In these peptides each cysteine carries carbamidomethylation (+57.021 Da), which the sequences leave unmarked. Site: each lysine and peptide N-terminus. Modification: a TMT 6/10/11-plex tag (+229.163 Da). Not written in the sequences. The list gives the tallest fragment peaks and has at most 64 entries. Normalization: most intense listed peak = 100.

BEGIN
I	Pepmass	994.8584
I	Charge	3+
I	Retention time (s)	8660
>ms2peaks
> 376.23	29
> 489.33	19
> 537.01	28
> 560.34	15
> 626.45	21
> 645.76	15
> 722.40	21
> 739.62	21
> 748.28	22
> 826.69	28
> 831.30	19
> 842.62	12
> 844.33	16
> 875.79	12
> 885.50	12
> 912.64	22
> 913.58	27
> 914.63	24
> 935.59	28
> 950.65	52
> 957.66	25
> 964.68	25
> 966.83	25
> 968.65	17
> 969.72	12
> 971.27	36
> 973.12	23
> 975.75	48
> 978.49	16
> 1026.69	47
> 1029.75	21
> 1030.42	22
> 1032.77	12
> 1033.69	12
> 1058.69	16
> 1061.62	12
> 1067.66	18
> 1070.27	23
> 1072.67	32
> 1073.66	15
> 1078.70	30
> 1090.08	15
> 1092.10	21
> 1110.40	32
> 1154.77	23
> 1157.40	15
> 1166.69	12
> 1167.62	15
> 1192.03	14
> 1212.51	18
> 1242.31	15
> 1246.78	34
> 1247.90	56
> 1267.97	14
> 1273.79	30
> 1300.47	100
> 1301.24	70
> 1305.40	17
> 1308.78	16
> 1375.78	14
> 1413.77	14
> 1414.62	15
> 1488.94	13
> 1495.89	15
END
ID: SAGDFGSVGATEWLEGYLSSLHLK [99%]
PTMs: only the fixed ones
Chemical formula: C130[13C]8H210N30[15N]2O41
Monoisotopic mass: 2981.5540 Da
Backbone bonds with an ion: 15 of 23
From protein: Transferrin receptor protein 1 (TFRC, P02786)
Protein positions: 454-477
Protein's organism: Homo sapiens
Termini: one end was not made by the enzyme
Fragment assignments: {"1247.90": "b22++", "950.65": "b8", "1026.69": "y7", "1246.78": "y9", "1110.40": "y18++", "1078.70": "b10", "376.23": "y1", "826.69": "y5", "913.58": "y6", "1070.27": "b19-H2O++", "748.28": "b13++", "739.62": "y4", "626.45": "y3", "489.33": "y2", "1212.51": "y20++", "1308.78": "b12", "560.34": "b4", "1375.78": "y10", "1488.94": "y11"}

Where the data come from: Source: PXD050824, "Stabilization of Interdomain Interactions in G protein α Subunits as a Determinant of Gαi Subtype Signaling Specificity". Organism of origin: Homo sapiens. Digestion protease: trypsin. The fragmentation method was CID, and the measurements were made on Orbitrap Fusion. MS2 resolution: low (0.5 m/z tolerance).